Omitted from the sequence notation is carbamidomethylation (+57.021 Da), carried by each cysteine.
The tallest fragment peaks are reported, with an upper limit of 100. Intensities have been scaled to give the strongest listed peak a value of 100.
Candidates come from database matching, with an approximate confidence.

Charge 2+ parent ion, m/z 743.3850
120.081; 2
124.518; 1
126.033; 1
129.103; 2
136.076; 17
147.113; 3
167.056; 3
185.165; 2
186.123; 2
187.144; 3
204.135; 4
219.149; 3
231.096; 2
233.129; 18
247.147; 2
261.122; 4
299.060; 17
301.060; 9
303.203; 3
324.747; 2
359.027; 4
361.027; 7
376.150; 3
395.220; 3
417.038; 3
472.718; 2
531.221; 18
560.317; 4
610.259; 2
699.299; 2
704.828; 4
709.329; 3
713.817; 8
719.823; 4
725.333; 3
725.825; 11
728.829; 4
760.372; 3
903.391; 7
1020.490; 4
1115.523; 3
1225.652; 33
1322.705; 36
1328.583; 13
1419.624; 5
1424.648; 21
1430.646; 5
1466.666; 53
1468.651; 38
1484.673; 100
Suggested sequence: YPPYDAYVTIVGK, 90%
Chemical formula: C72H104N14O20; Monoisotopic mass: 1484.7551 Da; Matched intensity: 25%; Bonds covered: 5 of 12; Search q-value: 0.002; From protein: ER membrane protein complex subunit 1 (LOC113496338, A0A7E5VSR4); Location: 503-515; Observed mass: 1484.755 Da
Interpreted peaks: 129.103: y1-H2O | 136.076: immonium Y | 147.113: y1 | 186.123: y2-H2O | 204.135: y2 | 233.129: a2 | 261.122: b2 | 303.203: y3 | 376.150: int(PYD) | 1225.652: y11 | 1322.705: y12

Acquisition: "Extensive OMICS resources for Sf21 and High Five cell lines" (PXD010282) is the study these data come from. Species listed for the study: Spodoptera frugiperda and Trichoplusia ni. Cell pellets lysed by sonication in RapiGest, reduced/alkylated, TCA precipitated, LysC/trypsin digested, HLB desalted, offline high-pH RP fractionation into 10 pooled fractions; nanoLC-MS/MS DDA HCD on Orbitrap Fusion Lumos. Sample details: strain: High Five; material: cells; extract: tryptic peptides, high pH reversed-phase prefractionated; method: MaxQuant Andromeda peak list, HCD FTMS. Peptides were produced with trypsin as the protease. These are deconvoluted peaks, so an ion of higher charge, the precursor included, can appear at its 1+ m/z.